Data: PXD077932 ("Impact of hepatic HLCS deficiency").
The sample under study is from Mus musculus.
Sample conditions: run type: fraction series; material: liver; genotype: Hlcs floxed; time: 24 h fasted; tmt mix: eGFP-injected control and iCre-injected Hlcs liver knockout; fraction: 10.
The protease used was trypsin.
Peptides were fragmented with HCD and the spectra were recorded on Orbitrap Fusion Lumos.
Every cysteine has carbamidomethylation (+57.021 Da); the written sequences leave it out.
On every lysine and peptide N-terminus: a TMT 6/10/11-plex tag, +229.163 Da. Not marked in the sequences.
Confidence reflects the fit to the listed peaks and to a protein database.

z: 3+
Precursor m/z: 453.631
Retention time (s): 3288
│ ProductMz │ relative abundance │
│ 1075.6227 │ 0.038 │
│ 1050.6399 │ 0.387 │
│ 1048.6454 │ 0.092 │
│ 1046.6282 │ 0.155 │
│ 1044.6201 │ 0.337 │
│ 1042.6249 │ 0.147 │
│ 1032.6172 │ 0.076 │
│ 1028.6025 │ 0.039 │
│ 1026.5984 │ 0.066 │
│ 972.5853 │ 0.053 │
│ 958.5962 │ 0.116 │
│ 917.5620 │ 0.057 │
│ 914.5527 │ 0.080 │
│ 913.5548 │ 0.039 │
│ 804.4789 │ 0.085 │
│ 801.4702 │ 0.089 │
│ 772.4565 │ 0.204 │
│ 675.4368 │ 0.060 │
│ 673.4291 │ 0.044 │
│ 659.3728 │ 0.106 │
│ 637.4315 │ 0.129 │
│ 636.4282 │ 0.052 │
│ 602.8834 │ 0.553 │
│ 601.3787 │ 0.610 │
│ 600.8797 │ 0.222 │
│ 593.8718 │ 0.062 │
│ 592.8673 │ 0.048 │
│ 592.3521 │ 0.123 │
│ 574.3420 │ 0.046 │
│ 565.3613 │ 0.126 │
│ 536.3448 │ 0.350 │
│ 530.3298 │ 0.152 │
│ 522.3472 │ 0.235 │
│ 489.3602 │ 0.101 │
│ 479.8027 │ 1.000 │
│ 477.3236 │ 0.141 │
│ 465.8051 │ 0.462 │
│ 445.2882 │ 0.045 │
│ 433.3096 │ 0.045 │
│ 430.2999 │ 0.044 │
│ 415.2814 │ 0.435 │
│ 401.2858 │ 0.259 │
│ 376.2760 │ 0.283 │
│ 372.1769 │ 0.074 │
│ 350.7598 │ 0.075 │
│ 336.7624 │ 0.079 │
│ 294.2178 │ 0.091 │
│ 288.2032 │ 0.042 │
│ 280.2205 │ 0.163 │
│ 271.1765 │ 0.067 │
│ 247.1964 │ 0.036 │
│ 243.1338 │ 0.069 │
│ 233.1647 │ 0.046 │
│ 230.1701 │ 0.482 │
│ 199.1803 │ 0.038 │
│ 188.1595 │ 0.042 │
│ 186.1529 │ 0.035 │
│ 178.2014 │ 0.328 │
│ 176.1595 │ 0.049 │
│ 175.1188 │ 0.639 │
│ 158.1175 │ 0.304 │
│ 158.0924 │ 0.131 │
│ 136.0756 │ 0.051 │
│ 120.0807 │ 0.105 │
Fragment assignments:
- y1, 175.12
- y2, 288.20
- y3, 401.29
- y4, 530.33
- y5, 659.37
- y6, 772.46
- b1++, 294.22
- b2++, 350.76
- b3++, 415.28
- b4, 958.60
- b4++, 479.80
- b5++, 536.34
- y1-NH3, 158.09
- y2-NH3, 271.18
- int LEE, 372.18
- cleaved tag, 230.17
Leading candidate: KLEEILR 0.50 / KLEELIR 0.50
I/L variants: identical fragment masses.
Neutral mass: 1357.871 Da